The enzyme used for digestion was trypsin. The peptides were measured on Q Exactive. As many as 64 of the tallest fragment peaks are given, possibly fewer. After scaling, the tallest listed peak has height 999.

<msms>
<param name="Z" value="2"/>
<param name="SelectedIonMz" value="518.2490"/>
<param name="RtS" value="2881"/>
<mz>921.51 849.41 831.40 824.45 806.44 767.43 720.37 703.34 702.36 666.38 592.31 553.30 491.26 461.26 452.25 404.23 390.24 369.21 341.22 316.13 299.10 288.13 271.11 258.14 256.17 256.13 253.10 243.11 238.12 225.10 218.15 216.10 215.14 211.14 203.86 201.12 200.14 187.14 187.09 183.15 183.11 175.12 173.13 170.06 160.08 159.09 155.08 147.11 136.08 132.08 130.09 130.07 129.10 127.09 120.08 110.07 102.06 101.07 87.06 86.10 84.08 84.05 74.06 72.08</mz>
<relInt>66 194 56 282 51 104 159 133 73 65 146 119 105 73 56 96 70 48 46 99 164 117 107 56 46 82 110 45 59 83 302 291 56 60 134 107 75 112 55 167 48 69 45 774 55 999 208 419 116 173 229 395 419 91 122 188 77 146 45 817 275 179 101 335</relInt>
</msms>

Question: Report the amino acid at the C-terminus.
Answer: Residue: lysine (K).

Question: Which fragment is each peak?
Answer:
- y1 +K, 147.11
- y2 +A, 218.15
- y3 +W, 404.23
- y4 +S, 491.26
- y5 +T, 592.31
- y6 +Q, 720.37
- y7 +E, 849.41
- b2 +WE, 316.13
- y1-H2O, 129.10
- y1-NH3, 130.09
- y2-H2O, 200.14
- y2-NH3, 201.12
- y6-H2O, 702.36
- y6-NH3, 703.34
- y7-H2O, 831.40
- a2, 288.13
- imm(T), 74.06
- imm(E-H2O), 84.05
- imm(K-NH3), 84.08
- imm(Q), 101.07
- imm(E), 102.06
- imm(W), 159.09

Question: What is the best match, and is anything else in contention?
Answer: WEQTSWAK
Probability: 99%
Probably co-isolated: LPGTIYTAAK, 2+, precursor 517.80. Ions: b2 211.14, b4 369.21, y4 390.24, y5 553.30, y6 666.38, y7 767.43, y8 824.45, y9 921.51